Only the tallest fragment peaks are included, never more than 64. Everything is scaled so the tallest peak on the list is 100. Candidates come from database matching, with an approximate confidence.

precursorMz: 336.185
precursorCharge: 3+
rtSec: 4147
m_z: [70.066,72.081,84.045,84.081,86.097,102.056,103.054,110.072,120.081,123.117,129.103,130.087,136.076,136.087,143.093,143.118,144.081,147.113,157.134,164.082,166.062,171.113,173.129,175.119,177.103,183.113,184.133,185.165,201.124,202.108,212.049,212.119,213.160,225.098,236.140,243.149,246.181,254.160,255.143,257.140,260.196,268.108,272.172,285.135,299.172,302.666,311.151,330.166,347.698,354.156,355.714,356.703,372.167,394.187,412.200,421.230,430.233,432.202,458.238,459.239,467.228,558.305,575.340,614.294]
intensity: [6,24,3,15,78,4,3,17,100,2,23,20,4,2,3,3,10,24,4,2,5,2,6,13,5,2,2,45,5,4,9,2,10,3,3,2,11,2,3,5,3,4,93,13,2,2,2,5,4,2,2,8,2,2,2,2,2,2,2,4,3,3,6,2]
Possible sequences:
- FFHSLEVK (very strong, 98%)
PTMs: none
Elemental formula: C49H71N11O12
Theoretical neutral mass: 1005.5284 Da
Share of listed intensity explained: 59%
Bond coverage: 4 of 7
Organism: Caenorhabditis elegans
Neutral mass: 1005.533 Da
Residues whose order the peaks leave open: S4-E6
Assignments: 72.08 imm. V, 84.05 imm. E-H2O, 84.08 imm. K-NH3, 86.10 imm. L/I, 102.06 imm. E, 110.07 imm. H, 120.08 imm. F, 129.10 y1-H2O, 130.09 y1-NH3, 147.11 y1, 173.13 internal SL-CO, 183.11 internal SL-H2O, 201.12 internal SL, 225.10 internal HS, 246.18 y2, 257.14 internal FH-CO, 285.14 internal FH, 330.17 internal SLE, 347.70 y6-H2O++, 354.16 internal FHS-H2O, 356.70 y6++, 372.17 internal FHS, 421.23 y7-H2O++, 432.20 b3, 467.23 internal HSLE, 575.34 y5

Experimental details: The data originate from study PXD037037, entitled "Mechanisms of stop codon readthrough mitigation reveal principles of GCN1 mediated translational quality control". Species listed for the study: Caenorhabditis elegans and Homo sapiens. Digestion enzyme: trypsin. Setup: Q Exactive HF, HCD.